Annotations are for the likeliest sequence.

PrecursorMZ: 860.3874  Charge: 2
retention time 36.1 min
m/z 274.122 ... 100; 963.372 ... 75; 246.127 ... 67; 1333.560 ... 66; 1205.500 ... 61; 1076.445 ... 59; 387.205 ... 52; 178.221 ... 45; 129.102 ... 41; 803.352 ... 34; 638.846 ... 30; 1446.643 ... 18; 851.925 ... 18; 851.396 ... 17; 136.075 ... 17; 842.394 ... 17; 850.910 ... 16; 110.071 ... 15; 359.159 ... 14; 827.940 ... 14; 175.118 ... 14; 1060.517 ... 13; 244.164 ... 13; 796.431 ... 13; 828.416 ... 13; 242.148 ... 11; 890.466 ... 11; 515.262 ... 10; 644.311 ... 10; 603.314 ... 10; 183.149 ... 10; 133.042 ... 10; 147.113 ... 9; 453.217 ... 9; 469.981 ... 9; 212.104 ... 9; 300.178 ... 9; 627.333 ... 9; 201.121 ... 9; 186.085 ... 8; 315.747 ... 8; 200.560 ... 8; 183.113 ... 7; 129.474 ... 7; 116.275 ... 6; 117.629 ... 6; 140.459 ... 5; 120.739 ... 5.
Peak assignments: y4 = 359.159, y7 = 803.352, y8 = 963.372, y9 = 1076.445, y11 = 1333.560, y12 = 1446.643, b2 = 274.122, b3 = 387.205, b4 = 515.262, b5 = 644.311, b9 = 1205.500, a1 = 133.042, a2 = 246.127, internal IQ = 242.148
Proposed peptide: C[+57.0215]LIQELC[+57.0215]QC[+57.0215]RPGEG, firm, 99%
Molecular formula: C68H114N22O24S3; Calculated mass: 1718.7538 Da; Precursor mass error: +3.7 ppm; Backbone bonds with an ion: 8 of 13; Specificity: one end was not made by the enzyme; Order not fixed by the main ion series: C1-L2, Q8-C9, P11-G14

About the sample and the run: Conditions of this sample: run type: standard; material: synthetic tryptic peptide pool. Acquired on Orbitrap Fusion ETD with HCD. No biological sample was used; the peptides were synthesised.